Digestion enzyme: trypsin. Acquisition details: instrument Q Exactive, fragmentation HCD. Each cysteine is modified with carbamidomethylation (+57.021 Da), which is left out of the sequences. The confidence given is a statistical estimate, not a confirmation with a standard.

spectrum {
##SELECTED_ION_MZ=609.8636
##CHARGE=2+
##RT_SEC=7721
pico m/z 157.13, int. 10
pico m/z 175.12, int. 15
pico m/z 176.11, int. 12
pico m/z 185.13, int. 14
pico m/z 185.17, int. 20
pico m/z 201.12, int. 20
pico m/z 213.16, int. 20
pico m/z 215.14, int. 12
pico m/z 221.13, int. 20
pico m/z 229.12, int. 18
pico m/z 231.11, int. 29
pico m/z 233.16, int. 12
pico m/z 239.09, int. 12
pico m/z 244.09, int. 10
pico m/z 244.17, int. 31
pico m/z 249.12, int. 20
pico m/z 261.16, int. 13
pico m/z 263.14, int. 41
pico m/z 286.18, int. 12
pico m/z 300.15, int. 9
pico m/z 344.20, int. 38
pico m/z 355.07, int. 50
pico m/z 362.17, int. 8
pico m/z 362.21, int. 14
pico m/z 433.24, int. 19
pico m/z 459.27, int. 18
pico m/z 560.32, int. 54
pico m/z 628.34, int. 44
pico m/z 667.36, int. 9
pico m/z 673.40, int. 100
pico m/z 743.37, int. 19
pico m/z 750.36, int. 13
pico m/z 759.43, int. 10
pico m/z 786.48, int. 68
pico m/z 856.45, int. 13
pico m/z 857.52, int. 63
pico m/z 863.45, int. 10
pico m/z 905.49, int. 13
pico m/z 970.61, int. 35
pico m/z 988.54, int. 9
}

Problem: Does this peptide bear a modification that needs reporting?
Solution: No modification to report.

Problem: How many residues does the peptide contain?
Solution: 11 residues.

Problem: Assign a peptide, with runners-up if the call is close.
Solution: {"FTLAILTVQGR": "high, 99%"}

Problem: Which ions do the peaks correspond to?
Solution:
int. LA-CO 157.13
y1 175.12
int. LA 185.13
int. TV 201.12
int. TL 215.14
a2 221.13
b2-H2O 231.11
b2 249.12
int. TLA 286.18
b3-H2O 344.20
b3 362.21
b4 433.24
y4 459.27
y5 560.32
y6 673.40
y7 786.48
y8 857.52
y9 970.61

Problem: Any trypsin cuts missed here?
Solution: None.

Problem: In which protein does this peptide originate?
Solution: Valine--tRNA ligase (valS, O67411), residues 825 to 835.

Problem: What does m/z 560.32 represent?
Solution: At m/z 560.32: y5, corresponding to the last 5 residues (TVQGR), charge 1+.